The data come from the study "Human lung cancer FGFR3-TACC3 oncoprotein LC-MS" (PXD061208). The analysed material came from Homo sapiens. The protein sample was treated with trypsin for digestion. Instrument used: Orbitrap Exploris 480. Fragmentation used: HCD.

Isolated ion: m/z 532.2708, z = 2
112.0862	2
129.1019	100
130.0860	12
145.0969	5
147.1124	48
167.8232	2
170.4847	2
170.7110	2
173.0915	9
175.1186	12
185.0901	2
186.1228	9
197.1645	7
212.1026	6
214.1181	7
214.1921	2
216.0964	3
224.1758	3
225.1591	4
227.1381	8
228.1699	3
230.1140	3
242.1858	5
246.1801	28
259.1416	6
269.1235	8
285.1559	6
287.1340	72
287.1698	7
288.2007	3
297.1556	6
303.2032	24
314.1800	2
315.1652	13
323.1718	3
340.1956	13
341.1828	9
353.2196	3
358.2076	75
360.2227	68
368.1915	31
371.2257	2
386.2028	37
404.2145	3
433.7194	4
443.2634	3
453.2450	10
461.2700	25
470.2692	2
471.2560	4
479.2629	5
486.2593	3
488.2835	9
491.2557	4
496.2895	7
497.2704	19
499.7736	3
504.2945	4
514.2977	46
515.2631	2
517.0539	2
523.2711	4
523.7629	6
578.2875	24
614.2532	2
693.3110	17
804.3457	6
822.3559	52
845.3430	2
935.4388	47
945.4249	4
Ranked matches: {"KLEDSSTQR": "confident"}
Molecular formula: C42H74N14O18; Theoretical neutral mass: 1062.5306 Da; Error: -3.3 ppm; Bond coverage: 6 of 8; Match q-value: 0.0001; Organism: Homo sapiens; Precursor neutral mass: 1062.527 Da
Explained peaks: immonium R-NH3 at 112.0862; y1 at 175.1186; a2 at 214.1921; b2-H2O at 224.1758; b2-NH3 at 225.1591; b2 at 242.1858; b3-H2O at 353.2196; b3 at 371.2257; b4 at 486.2593; y4 at 491.2557; parent-H2O^2+ at 523.2711; parent-NH3^2+ at 523.7629; y5 at 578.2875; y6 at 693.3110; y7-H2O at 804.3457; y7 at 822.3559; y8 at 935.4388